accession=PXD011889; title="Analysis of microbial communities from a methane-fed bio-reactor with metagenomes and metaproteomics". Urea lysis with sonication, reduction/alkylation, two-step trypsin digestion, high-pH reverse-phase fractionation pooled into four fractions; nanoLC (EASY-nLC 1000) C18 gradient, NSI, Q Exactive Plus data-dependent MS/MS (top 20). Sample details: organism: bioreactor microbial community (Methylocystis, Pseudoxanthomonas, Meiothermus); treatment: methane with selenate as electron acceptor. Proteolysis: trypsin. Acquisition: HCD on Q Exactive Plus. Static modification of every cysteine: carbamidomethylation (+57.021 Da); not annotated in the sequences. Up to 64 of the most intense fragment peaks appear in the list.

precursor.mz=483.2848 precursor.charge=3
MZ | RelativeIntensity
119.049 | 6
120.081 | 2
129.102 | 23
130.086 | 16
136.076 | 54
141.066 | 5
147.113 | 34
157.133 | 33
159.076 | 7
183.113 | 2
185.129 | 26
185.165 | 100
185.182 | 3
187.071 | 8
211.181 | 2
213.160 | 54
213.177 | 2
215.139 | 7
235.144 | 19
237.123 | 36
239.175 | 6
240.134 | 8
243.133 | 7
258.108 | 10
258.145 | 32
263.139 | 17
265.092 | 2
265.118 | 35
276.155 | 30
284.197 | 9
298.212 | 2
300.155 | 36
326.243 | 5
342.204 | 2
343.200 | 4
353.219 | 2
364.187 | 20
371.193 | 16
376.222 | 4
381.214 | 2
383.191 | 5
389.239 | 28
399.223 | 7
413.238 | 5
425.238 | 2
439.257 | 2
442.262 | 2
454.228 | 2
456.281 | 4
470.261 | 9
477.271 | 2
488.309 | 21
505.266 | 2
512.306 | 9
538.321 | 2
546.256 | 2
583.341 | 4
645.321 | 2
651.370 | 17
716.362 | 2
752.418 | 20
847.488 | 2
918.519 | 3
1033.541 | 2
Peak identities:
- 147.113: y1
- 276.155: y2
- 389.239: y3
- 488.309: y4
- 651.370: y5
- 752.418: y6
- 213.160: b2
- 326.243: b3
- 512.306: b5
- 583.341: b6
- 129.102: y1-H2O
- 130.086: y1-NH3
- 258.145: y2-H2O
- 847.488: y7-H2O
- 185.165: a2
- 157.133: internal LA-CO
- 159.076: internal AD-CO
- 185.129: internal LA
- 187.071: internal AD
- 215.139: internal LT
- 235.144: internal YV-CO
- 237.123: internal TY-CO
- 243.133: internal IE
- 258.108: internal ADA
- 263.139: internal YV
- 265.118: internal TY
- 284.197: internal VLA
- 300.155: internal LAD
- 342.204: internal VIE
- 364.187: internal TYV
- 371.193: internal LADA
- 376.222: internal YVI
- 399.223: internal VLAD
- 477.271: internal LTYV
- 505.266: internal YVIE
- 136.076: imm Y
Call: LVLADALTYVIEK (99%)
Precursor mass error: -0.6 ppm
Explained intensity: 89%
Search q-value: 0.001
Neutral mass: 1446.833 Da
Order not shown by the fragments: L1-V2, A4-D5